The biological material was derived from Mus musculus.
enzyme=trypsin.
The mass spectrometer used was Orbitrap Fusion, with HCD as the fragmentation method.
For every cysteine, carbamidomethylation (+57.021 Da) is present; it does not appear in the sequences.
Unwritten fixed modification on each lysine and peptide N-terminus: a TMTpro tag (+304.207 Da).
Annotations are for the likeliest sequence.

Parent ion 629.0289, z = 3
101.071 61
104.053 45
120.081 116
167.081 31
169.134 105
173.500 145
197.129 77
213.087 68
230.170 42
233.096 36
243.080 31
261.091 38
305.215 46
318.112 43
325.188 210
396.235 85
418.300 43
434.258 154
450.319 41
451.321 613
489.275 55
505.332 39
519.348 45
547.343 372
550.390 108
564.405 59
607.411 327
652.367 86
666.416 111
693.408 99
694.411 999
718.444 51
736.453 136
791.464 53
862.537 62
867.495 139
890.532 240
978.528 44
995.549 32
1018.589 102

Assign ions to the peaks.
y1 +K = 451.321; y2 +V = 550.390; y3 +G = 607.411; y4 +E = 736.453; y5 +M = 867.495; y6 +Q = 995.549; b1 +E = 434.258; b2 +L = 547.343; b3 +F = 694.411; b4 +P = 791.464; b5 +V = 890.532; b6 +Q = 1018.589; y4-H2O = 718.444; y6-NH3 = 978.528; y6-H2O++ = 489.275; a2 = 519.348; a3 = 666.416; a5 = 862.537; internal-PV-CO = 169.134; internal-PV = 197.129; internal-ME-CO = 233.096; internal-ME-H2O = 243.080; internal-ME = 261.091; internal-MEG = 318.112; internal-PVQ = 325.188; immonium Q = 101.071; immonium M = 104.053; immonium F = 120.081; intact tag = 305.215

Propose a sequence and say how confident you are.
ELFPVQMEGVK
Match confidence: 0.99

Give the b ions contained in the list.
b1, b2, b3, b4, b5 and b6.